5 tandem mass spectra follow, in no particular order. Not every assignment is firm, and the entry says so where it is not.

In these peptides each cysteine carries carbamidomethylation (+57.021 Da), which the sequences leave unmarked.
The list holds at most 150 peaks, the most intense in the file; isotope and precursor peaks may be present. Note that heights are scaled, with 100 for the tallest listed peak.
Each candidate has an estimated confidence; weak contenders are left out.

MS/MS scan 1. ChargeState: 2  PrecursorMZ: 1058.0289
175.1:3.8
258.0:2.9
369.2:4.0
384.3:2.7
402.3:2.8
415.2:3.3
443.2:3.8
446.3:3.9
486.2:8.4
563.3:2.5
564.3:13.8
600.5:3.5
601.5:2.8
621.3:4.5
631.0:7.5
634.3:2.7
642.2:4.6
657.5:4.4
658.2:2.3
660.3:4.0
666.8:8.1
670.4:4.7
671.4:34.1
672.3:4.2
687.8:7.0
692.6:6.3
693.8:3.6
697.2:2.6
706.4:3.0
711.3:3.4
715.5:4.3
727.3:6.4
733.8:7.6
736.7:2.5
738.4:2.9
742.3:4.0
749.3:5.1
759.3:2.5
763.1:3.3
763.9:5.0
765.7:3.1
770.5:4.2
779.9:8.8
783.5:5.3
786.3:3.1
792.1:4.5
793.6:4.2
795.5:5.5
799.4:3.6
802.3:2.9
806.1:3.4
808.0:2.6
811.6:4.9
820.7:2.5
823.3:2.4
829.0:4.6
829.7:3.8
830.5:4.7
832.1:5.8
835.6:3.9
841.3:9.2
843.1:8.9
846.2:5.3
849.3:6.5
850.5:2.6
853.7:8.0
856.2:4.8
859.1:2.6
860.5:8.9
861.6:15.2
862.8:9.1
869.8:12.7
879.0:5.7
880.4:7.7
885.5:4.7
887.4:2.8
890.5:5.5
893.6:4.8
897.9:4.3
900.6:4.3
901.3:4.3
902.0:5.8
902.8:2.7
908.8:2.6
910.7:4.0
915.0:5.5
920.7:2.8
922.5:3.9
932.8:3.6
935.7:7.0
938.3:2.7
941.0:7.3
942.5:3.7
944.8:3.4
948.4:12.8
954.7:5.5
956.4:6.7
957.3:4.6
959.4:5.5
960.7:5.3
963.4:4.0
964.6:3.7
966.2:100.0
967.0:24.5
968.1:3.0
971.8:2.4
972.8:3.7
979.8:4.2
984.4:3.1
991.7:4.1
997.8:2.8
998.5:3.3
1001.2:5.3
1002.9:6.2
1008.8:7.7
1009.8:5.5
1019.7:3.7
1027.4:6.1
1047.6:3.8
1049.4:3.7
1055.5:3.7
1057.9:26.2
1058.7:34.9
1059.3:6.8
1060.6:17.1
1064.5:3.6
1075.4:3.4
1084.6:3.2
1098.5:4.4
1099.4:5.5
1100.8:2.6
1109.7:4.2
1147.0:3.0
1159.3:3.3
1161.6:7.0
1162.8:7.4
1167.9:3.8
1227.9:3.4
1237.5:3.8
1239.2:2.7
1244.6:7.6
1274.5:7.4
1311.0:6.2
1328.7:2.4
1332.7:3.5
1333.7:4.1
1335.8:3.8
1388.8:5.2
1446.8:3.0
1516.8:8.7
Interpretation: LAPSTEAGGGLTCASAPQGTLR
Certainty: firm
Other possibilities: nothing close
Mass error: +0.3 ppm; Bonds covered: 14 of 21; Neutral mass: 2114.043 Da; Residues the ladder does not order: L1-A2, P3-S4, T5-E6, A14-S15, P17-Q18, G19-L21
Interpreted peaks:
- 966.2: y20++
- 671.4: y6
- 1060.6: y10
- 841.3: b10
- 1516.8: y16
- 666.8: y13++
- 1161.6: y11
- 727.3: b8
- 1388.8: y14
- 670.4: b7
- 900.6: y9
- 672.3: y6 M+1
- 742.3: y7
- 369.2: b4
- 446.3: y4
- 175.1: y1
- 1055.5: b12

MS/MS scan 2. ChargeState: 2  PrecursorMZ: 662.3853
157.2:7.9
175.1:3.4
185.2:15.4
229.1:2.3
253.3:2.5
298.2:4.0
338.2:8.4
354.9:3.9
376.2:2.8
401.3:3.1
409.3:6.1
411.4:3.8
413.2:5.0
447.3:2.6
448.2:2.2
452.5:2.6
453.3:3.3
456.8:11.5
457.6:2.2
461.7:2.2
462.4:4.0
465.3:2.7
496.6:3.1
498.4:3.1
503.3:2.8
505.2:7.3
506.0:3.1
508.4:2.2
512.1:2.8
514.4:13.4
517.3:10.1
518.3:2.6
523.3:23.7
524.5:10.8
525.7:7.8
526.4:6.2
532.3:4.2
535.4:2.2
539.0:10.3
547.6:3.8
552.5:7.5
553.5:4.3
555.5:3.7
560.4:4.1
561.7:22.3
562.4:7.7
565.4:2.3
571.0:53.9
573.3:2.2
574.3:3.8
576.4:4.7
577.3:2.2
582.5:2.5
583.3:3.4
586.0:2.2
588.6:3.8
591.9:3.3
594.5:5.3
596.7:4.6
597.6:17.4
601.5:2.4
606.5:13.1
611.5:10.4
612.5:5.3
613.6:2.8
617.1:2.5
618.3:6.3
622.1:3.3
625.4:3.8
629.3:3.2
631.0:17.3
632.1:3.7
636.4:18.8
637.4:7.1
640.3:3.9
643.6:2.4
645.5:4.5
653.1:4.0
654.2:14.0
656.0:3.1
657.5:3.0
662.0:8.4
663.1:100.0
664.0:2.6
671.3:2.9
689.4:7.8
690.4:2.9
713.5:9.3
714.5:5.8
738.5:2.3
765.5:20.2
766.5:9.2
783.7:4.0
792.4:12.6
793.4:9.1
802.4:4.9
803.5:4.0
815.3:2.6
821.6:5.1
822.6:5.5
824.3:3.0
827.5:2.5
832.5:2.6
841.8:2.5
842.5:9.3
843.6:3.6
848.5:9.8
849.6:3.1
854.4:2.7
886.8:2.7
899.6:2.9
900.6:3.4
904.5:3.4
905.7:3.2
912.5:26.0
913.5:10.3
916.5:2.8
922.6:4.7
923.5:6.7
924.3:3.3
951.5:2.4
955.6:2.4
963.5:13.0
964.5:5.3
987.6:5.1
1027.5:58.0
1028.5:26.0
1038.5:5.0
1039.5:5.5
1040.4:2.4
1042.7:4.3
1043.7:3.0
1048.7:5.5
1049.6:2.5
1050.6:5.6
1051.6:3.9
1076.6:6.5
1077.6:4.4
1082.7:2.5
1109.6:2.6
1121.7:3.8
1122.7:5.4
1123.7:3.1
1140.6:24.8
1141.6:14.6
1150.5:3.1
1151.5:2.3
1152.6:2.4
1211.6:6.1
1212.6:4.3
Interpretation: KNPASLPLTQAAL
Certainty: fair
Other possibilities: nothing close
Neutral mass: 1322.756 Da
Interpreted peaks:
- 561.7: b11++
- 185.2: y2-H2O
- 611.5: b6
- 713.5: y7
- 1050.6: b10
- 612.5: b6 M+1
- 821.6: b8
- 922.6: b9
- 1051.6: b10 M+1
- 1121.7: b11
- 904.5: b9-H2O
- 498.4: b5
- 503.3: y5

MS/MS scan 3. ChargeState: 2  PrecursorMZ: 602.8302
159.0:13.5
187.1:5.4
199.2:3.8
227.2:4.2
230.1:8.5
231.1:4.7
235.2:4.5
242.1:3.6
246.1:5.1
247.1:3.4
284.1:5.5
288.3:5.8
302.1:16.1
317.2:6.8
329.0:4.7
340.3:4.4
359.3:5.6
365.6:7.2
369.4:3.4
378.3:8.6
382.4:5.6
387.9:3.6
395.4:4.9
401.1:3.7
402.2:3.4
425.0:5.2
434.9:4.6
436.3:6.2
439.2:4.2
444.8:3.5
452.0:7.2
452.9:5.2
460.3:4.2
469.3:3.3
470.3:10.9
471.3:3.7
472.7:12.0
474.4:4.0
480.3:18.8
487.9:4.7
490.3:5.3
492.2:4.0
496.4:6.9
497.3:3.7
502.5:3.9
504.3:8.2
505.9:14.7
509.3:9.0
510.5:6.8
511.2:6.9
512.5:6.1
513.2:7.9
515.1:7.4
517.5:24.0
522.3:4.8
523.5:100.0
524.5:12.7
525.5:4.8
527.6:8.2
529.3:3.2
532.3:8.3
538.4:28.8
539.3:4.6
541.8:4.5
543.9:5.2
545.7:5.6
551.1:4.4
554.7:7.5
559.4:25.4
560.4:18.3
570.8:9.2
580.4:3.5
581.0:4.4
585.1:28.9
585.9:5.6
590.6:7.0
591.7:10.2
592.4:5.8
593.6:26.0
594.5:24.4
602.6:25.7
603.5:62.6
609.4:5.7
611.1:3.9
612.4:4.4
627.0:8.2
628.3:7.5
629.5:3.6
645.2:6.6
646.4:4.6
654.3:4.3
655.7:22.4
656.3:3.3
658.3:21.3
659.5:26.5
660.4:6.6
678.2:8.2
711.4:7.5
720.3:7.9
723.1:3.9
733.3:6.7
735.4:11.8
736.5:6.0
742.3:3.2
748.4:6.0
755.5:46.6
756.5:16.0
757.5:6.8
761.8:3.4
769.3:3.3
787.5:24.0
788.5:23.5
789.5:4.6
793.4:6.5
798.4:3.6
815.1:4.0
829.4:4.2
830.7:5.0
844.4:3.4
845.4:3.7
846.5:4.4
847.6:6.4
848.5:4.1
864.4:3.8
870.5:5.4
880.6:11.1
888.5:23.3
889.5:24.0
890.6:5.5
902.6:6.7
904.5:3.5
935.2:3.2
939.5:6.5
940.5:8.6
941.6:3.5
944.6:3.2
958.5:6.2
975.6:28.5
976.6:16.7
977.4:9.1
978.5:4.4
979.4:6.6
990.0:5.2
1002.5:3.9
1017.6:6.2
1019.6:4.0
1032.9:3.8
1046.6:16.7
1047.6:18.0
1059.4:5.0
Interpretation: SAASTEVSILAR
Certainty: firm
Other possibilities: nothing close
Mass error: -0.1 ppm; Bonds covered: 9 of 11; Neutral mass: 1203.646 Da; Residues the ladder does not order: S1-A2, A11-R12
Interpreted peaks:
- 523.5: y10++
- 975.6: y9
- 559.4: y5
- 787.5: y7
- 888.5: y8
- 658.3: y6
- 976.6: y9 M+1
- 1046.6: y10
- 159.0: b2
- 230.1: b3
- 628.3: b7-H2O
- 317.2: b4
- 733.3: b8
- 359.3: y3
- 870.5: y8-H2O
- 246.1: y2
- 846.5: b9
- 629.5: b7-H2O M+1
- 529.3: b6-H2O

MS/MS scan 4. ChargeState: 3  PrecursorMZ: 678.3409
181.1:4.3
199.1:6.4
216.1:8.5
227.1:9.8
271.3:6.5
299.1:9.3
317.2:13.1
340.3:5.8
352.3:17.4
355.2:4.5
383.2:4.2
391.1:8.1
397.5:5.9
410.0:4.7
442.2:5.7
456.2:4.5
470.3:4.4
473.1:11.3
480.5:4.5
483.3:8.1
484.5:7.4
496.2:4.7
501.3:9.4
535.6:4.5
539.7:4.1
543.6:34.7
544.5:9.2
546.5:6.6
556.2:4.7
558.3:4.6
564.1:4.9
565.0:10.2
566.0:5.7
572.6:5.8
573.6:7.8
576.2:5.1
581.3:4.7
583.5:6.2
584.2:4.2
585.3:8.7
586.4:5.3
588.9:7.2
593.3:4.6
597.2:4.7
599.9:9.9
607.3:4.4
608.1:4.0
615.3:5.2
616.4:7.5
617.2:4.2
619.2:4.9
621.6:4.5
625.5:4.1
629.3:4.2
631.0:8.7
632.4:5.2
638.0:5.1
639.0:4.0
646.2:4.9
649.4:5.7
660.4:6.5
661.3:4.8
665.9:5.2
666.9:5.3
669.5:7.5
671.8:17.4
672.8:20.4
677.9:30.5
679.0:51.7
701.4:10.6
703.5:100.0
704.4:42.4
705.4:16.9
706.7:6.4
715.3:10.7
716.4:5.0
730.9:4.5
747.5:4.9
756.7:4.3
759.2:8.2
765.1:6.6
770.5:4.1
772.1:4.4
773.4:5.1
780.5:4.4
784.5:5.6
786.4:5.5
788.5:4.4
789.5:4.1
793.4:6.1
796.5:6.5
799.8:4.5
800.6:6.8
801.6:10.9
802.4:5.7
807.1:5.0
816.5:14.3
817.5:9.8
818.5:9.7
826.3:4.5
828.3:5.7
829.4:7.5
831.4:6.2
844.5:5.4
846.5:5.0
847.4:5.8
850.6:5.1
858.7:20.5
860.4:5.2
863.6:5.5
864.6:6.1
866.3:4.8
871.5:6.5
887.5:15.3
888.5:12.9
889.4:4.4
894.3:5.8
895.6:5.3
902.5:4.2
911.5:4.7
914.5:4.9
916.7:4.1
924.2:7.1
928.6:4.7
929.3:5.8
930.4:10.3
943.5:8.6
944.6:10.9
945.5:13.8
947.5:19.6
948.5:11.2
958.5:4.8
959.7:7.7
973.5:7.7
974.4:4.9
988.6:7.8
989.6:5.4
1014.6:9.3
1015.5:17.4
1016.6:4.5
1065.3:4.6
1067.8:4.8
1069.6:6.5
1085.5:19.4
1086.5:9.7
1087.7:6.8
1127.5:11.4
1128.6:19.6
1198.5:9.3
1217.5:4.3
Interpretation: TNTIAMEGEPTAIPSQPFK selected as M+1
Certainty: firm
Other possibilities: nothing close
Bonds covered: 9 of 18; Neutral mass: 2032.001 Da (M+1 peak); Residues the ladder does not order: T1-N2, I4-M6, E7-E9, P14-F18
Interpreted peaks:
- 703.5: y6
- 704.4: y6 M+1
- 543.6: y10++
- 858.7: y16++
- 947.5: b9
- 1128.6: b11-NH3
- 1085.5: y10
- 352.3: y6++
- 887.5: y8
- 816.5: y7
- 317.2: b3
- 1127.5: b11-H2O
- 948.5: b9 M+1
- 930.4: b9-NH3
- 817.5: y7 M+1
- 1086.5: y10 M+1
- 501.3: b5 or y4-H2O
- 943.5: b18++
- 216.1: b2
- 483.3: b5-H2O
- 988.6: y9
- 989.6: y9 M+1
- 632.4: b6

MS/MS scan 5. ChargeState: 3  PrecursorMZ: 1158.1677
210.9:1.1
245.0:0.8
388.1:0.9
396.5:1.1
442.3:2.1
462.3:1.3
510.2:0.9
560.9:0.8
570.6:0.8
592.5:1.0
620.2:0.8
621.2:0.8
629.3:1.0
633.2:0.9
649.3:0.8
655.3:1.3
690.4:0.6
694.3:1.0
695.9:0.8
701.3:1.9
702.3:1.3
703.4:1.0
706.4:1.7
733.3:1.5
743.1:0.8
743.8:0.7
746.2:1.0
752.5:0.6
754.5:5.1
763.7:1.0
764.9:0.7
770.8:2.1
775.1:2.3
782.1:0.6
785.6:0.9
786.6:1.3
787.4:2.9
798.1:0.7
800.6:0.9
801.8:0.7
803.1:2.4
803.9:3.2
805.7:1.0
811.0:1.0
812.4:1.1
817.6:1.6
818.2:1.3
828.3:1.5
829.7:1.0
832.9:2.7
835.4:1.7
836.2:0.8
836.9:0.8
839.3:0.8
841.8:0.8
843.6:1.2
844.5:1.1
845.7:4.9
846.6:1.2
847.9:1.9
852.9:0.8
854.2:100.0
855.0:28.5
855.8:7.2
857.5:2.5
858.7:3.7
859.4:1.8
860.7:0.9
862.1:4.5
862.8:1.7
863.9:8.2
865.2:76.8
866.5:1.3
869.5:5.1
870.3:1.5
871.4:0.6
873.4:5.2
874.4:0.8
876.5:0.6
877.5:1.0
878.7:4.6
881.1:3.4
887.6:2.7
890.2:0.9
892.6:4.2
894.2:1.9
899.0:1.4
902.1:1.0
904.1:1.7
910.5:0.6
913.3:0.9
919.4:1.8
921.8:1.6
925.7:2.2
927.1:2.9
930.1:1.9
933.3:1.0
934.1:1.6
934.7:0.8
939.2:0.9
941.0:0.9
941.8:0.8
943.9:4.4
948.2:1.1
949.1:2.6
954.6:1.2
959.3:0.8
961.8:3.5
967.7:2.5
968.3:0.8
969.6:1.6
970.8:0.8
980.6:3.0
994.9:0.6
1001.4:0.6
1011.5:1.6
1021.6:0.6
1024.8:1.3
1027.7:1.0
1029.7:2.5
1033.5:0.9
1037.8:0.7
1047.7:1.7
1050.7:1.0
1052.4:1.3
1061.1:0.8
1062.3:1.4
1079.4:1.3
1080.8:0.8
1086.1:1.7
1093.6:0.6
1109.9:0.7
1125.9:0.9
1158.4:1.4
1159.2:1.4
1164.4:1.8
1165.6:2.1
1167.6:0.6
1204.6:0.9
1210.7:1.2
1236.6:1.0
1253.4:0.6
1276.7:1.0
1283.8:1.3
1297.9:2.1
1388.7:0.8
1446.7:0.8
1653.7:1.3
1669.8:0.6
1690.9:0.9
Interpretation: no peptide assigned
Neutral mass: 3471.481 Da

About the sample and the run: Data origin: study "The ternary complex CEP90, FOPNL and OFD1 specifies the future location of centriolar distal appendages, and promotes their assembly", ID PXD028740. The sample comes from Homo sapiens. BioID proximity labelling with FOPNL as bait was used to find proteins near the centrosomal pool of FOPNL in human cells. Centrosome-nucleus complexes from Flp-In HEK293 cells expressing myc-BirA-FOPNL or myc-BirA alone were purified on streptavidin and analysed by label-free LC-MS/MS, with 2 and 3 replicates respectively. Experimental condition: strain: HEK293 Flp-In T-REx; material: centrosome-nucleus complexes; extract: streptavidin pull-down (BioID). The peptides come from proteins digested with trypsin. These are CID spectra acquired on Orbitrap Fusion. Fragment m/z values are accurate only to about 0.5.